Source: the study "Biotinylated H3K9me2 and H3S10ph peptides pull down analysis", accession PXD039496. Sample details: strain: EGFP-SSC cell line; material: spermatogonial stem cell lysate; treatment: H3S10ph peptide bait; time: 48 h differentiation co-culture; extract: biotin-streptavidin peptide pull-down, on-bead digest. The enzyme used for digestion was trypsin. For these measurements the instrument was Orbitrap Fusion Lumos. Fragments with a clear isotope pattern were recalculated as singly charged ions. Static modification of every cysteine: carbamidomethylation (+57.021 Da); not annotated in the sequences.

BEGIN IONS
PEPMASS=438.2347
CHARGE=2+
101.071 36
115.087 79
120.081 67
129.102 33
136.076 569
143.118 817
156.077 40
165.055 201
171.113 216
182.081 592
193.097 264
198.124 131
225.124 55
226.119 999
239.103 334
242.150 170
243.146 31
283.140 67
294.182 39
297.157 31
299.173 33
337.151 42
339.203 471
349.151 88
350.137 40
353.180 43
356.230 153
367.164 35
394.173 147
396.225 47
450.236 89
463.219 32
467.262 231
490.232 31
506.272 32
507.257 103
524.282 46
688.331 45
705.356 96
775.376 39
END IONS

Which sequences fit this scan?
AVPQLQGY
Assignment confidence: high

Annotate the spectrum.
PQ internal (226.119); a2 (143.118); y1 (182.081); imm. Y (136.076); PQL internal (339.203); y2 (239.103); PQLQ internal (467.262); b2 (171.113); QL internal (242.150); PQ-28 internal (198.124); y6 (705.356); y3-18 (349.151); b4 (396.225); PQLQG internal (524.282); y6-17 (688.331); y3-17 (350.137); imm. Q (101.071); y3 (367.164); LQG internal (299.173); y4-17 (463.219)

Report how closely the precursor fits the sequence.
The expected m/z is 438.2347, making the error 0.0 ppm.

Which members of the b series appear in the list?
b2 and b4.